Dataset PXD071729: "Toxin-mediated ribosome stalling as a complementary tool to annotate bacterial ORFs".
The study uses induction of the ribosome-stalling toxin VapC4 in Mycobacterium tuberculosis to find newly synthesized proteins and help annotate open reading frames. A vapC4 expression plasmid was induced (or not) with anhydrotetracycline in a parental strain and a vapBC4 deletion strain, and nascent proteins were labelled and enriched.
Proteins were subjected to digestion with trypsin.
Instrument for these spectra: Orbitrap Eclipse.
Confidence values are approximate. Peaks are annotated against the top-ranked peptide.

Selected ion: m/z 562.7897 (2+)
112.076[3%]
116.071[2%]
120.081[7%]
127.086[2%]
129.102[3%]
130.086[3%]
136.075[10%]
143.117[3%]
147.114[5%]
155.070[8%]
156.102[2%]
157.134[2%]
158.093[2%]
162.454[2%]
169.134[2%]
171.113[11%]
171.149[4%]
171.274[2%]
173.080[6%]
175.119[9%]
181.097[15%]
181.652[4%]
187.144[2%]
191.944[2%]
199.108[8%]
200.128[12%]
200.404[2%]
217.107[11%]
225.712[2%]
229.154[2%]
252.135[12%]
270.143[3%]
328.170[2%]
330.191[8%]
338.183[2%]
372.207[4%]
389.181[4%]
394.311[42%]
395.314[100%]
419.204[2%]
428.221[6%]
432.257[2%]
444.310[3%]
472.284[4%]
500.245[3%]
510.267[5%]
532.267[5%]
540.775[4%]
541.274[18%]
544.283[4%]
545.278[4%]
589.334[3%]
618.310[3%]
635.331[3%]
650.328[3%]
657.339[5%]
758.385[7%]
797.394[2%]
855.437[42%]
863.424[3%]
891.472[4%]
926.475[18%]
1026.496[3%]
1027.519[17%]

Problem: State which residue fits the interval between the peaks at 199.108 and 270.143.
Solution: Spacing 71.035 -> alanine (A), residue mass 71.037.

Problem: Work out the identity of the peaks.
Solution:
120.081 → imm(F)
136.075 → imm(Y)
158.093 → y1-NH3
171.113 → a2
175.119 → y1
181.097 → b2-H2O
199.108 → b2
252.135 → b3-H2O
270.143 → b3
338.183 → y2
428.221 → y7 2+
510.267 → y4
657.339 → y5
758.385 → y6
855.437 → y7
926.475 → y8
1027.519 → y9

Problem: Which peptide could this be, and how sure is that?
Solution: PTAPTFATYR - 99%

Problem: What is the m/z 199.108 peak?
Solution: At m/z 199.108: b2, corresponding to the first 2 residues (PT), charge 1+.

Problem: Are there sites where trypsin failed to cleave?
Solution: No missed sites.

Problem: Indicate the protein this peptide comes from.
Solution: Conserved protein (Rv2683, I6X540), residues 7 to 16.

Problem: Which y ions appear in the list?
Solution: y1, y2, y4, y5, y6, y7, y8 and y9.